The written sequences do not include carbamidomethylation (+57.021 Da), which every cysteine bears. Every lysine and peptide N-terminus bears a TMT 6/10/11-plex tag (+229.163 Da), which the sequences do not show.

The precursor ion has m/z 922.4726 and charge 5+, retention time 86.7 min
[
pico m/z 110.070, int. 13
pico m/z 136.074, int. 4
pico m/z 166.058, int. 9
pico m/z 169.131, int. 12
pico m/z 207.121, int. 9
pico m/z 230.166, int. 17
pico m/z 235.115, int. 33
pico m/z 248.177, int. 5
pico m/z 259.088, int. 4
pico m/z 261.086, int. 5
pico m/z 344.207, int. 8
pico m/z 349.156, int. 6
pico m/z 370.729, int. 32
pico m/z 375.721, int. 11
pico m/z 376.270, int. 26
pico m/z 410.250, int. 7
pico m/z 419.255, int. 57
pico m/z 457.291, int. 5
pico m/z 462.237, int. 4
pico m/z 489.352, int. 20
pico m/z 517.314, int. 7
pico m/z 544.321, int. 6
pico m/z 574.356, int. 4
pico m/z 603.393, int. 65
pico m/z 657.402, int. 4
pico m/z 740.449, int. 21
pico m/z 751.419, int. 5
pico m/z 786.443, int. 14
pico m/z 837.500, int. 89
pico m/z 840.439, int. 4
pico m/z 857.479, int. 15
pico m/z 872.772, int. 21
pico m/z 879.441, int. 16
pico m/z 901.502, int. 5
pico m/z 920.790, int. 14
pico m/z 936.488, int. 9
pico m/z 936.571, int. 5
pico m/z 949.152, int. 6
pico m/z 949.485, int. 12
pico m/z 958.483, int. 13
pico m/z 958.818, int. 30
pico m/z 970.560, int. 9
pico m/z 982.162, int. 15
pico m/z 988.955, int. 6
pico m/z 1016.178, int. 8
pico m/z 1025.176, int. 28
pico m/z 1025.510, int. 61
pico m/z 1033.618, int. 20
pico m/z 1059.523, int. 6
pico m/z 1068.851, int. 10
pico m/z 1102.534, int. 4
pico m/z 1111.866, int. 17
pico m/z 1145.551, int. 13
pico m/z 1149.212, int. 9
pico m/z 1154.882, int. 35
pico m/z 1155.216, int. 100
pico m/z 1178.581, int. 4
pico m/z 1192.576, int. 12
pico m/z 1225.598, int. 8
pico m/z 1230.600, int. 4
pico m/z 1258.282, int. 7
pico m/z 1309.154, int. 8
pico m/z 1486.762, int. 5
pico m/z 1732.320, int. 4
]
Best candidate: NLSLEAIQLCDRDGNKSQDSGIAEMEELPVPHNIK
Match confidence: 99%
Mods: only the fixed ones
Precursor mass error: -14.4 ppm
Share of listed intensity explained: 83%
Bond coverage: 24 of 34
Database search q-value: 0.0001
Organism: Mus musculus
Order not shown by the fragments: Q8-D11, R12-D13, G14-D19, S20-G21
Fragment assignments: 376.270 [y(1)], 489.352 [y(2)], 603.393 [y(3)], 740.449 [y(4)], 370.729 [y(4)²⁺], 837.500 [y(5)], 419.255 [y(5)²⁺], 936.571 [y(6)], 1033.618 [y(7)], 517.314 [y(7)²⁺], 344.207 [b(1)], 457.291 [b(2)], 544.321 [b(3)], 657.402 [b(4)], 786.443 [b(5)], 857.479 [b(6)], 970.560 [b(7)], 1486.762 [b(11)], 879.441 [b(13)²⁺], 872.772 [b(19)³⁺], 920.790 [b(21)³⁺], 958.483 [b(22)³⁺], 982.162 [b(23)³⁺], 1025.176 [b(24)³⁺], 1068.851 [b(25)³⁺], 1111.866 [b(26)³⁺], 1154.882 [b(27)³⁺], 1192.576 [b(28)³⁺], 207.121 [int(PH-CO)], 235.115 [int(PH)], 259.088 [int(EE)], 261.086 [int(EM)], 349.156 [int(PHN)], 462.237 [int(PHNI)], 110.070 [imm(H)], 230.166 [intact tag], 958.818 [b(22)³⁺ isotope], 1025.510 [b(24)³⁺ isotope], 1155.216 [b(27)³⁺ isotope]

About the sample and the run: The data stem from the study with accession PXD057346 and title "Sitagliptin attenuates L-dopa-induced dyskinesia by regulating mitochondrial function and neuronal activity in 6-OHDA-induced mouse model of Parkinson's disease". Material from Mus musculus was analysed. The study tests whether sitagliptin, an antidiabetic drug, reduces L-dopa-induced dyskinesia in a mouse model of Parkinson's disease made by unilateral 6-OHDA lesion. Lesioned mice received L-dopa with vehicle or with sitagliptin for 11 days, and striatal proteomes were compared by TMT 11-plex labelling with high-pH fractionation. Sample details: run type: fraction series; material: striatum; mixed conditions: vehicle + L-dopa and sitagliptin + L-dopa; fraction: fraction 01. Protease for the digest: trypsin. The peptide ions were fragmented by HCD; the mass spectrometer was Orbitrap Exploris 240.